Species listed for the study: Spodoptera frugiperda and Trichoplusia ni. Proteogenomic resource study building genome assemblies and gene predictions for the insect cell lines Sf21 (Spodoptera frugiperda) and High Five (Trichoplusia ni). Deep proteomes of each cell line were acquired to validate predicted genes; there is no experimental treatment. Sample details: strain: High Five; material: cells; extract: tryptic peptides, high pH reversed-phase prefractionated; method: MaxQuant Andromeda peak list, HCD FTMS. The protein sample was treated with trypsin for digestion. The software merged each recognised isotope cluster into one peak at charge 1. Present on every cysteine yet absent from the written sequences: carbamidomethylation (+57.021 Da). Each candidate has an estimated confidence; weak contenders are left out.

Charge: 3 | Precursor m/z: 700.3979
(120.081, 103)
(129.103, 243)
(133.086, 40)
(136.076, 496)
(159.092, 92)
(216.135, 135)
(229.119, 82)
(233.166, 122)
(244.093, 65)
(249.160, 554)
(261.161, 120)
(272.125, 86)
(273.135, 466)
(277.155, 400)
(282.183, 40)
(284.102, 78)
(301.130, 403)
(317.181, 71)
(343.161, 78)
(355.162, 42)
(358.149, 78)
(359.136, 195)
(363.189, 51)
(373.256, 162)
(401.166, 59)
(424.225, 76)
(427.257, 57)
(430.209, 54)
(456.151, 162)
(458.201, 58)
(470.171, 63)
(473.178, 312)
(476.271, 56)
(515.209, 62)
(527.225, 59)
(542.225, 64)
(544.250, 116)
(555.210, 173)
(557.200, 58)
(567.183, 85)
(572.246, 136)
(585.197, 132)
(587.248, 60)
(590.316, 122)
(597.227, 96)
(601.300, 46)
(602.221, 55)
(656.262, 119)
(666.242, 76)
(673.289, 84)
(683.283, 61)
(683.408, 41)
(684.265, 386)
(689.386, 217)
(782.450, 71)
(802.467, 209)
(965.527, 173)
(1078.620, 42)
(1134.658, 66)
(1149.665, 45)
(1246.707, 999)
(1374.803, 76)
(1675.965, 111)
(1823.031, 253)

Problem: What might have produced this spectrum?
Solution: YLFLTSKPALYLVNLSEK
Conf.: confident
Other candidates: none close

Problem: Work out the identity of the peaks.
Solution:
mz,ion
120.081,Imm-F
129.103,y1-H2O
136.076,Imm-Y
216.135,internal SK
233.166,internal LF-CO
249.160,a2
261.161,internal LF
277.155,b2
282.183,internal PAL
317.181,internal TSK
363.189,y3
424.225,b3
476.271,y4
590.316,y5
689.386,y6
802.467,y7
965.527,y8
1078.620,y9
1134.658,b10
1149.665,y10
1246.707,y11
1374.803,y12
1675.965,y15
1823.031,y16

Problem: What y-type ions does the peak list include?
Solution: y3, y4, y5, y6, y7, y8, y9, y10, y11, y12, y15 and y16.